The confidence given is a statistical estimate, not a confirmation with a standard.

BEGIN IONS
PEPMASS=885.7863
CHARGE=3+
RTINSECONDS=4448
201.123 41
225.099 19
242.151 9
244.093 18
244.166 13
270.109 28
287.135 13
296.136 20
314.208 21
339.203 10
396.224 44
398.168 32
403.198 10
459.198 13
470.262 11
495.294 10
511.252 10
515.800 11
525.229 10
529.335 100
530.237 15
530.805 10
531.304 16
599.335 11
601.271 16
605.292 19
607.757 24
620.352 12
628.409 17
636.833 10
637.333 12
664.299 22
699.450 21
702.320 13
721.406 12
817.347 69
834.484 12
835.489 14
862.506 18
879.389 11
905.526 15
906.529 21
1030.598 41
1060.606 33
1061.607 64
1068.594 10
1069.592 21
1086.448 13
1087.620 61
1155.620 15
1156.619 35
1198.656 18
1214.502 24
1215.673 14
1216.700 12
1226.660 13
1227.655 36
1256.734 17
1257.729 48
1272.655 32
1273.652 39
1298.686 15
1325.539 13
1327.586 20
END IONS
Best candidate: SHAYAATDPGDQLLQGPAYAVPTALK
Confidence: 99%
Molecular formula: C119H183N31O38 | Calculated mass: 2654.3340 Da | Error: +1.1 ppm | Bond coverage: 16 of 25 | Organism: Myxococcus xanthus | Measured neutral mass: 2654.337 Da | Order not shown by the fragments: S1-H2, P9-D11, P17-A18, Y19-A20, P22-K26
Ion assignments: {"y5+": 529.335, "b8+": 817.347, "y11+": 1087.620, "internal LQGP": 396.224, "y10+": 1030.598, "internal PGDQ": 398.168, "internal DPG": 270.109, "b12+": 1214.502, "b12++": 607.757, "b13++": 664.299, "y11-H2O+": 1069.592, "y3-NH3+": 314.208, "b3+": 296.136, "b13+": 1327.586, "b2+": 225.099, "y12-NH3+": 1198.656, "y8+": 862.506, "internal DQ": 244.093, "y6+": 628.409, "b6+": 601.271, "b5+": 530.237, "y12+": 1215.673, "b11+": 1086.448, "b7+": 702.320, "b4+": 459.198, "y12-H2O++": 599.335, "y10++": 515.800, "internal DQLL": 470.262, "internal PGDQL": 511.252, "internal PAYA": 403.198, "internal QL": 242.151}
Probably co-isolated: EVDQAASYALTGAVFAR/2 at m/z 884.95, with y6+ 620.352, y8+ 834.484, y9+ 905.526, y11+ 1155.620, y12+ 1226.660

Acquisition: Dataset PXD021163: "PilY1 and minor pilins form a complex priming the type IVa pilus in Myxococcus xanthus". Sample organism: Myxococcus xanthus DK 1622. Experimental condition: strain: DK1622 derivative. Protease for the digest: trypsin. Which instrument? Q Exactive.